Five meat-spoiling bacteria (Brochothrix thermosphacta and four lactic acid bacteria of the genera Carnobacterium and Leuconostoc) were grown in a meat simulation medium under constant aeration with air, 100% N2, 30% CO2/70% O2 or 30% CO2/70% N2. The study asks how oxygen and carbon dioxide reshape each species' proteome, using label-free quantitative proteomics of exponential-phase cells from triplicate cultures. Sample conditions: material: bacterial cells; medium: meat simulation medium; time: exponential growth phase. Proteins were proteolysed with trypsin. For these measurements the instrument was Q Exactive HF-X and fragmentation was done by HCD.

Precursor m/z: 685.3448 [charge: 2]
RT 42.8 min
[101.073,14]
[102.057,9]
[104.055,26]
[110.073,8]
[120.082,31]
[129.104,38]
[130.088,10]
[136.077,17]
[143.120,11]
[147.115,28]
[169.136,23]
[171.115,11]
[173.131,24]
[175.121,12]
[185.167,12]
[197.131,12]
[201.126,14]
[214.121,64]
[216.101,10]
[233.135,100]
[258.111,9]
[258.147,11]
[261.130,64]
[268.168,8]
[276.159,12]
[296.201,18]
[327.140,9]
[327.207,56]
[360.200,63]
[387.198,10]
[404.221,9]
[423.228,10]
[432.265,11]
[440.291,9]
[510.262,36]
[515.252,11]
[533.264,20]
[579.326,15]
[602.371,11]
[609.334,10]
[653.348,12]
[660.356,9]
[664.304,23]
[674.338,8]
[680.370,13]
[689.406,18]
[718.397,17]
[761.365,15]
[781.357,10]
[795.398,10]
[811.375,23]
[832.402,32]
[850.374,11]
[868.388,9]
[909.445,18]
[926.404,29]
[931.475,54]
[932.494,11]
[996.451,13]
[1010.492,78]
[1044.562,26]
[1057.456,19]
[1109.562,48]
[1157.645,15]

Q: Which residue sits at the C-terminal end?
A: Lysine, K.

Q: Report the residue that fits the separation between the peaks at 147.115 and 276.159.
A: The two peaks differ by 129.044; this matches glutamate (E), residue mass 129.043.

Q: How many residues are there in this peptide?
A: 12 residues.

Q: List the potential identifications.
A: M[Oxidation]LVTNDAVSFEK [0.99]

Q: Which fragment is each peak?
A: 233.14 -> a(2), 1010.49 -> y(9), 261.13 -> b(2), 360.20 -> b(3), 1109.56 -> y(10), 129.10 -> y(1)-18, 510.26 -> y(4), 120.08 -> Imm-F, 147.12 -> y(1), 104.06 -> Imm-M, 173.13 -> internal VT-28, 296.20 -> b(3)-64, 909.45 -> y(8), 761.37 -> b(7), 201.13 -> internal VT, 680.37 -> y(6), 276.16 -> y(2), 197.13 -> b(2)-64, 653.35 -> precursor-64^2+, 171.12 -> internal AV, 143.12 -> internal AV-28, 258.15 -> y(2)-18, 423.23 -> y(3), 130.09 -> y(1)-17, 795.40 -> y(7), 609.33 -> y(5), 216.10 -> internal TN, 102.06 -> Imm-E
Likely interfering peptide: VNLIVASHGDFAK, charge 2, m/z 685.88; its peaks: 214.12 -> b(2), 327.21 -> b(3), 440.29 -> b(4), 674.34 -> y(6), 832.40 -> y(8), 931.48 -> y(9), 1044.56 -> y(10), 1157.65 -> y(11)